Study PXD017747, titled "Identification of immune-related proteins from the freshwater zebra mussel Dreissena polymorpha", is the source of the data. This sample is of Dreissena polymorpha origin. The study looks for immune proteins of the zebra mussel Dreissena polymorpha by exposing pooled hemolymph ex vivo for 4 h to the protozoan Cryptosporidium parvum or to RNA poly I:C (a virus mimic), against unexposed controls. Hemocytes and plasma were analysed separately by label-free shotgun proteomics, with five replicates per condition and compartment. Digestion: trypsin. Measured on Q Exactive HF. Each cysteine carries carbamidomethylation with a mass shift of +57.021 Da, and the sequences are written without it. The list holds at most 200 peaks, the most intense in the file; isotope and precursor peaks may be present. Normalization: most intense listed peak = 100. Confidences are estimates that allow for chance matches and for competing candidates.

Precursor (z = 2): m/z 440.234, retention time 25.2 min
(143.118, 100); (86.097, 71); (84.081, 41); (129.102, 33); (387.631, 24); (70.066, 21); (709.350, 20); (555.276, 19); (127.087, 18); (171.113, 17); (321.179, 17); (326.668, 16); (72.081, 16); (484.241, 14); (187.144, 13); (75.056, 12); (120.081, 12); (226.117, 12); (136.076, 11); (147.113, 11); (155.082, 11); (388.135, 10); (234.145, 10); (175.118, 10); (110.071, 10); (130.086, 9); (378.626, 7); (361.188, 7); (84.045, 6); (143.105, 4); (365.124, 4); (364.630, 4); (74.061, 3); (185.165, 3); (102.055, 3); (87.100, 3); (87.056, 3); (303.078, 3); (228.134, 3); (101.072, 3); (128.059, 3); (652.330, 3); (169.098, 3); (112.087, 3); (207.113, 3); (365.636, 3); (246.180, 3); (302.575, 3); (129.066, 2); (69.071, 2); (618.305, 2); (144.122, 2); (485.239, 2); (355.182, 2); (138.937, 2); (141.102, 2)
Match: GIGPAYSSK
Estimated confidence: 99%
Formula: C39H62N10O13
Calculated monoisotopic mass: 878.4498 Da
Matched intensity: 72%
Bond coverage: 7 of 8
Observed mass: 878.453 Da
Interpreted peaks: 147.11 is y1; 234.15 is y2; 321.18 is y3; 484.24 is y4; 555.28 is y5; 652.33 is y6; 326.67 is y6++; 709.35 is y7; 355.18 is y7++; 171.11 is b2; 228.13 is b3; 129.10 is y1-H2O; 130.09 is y1-NH3; 143.12 is a2; 127.09 is GP-CO internal; 141.10 is PA-CO internal; 155.08 is GP internal; 169.10 is PA internal; 226.12 is GPA internal; 70.07 is imm(P); 84.08 is imm(K-NH3); 86.10 is imm(L/I); 136.08 is imm(Y); 87.10 is imm(L/I) isotope; 144.12 is a2 isotope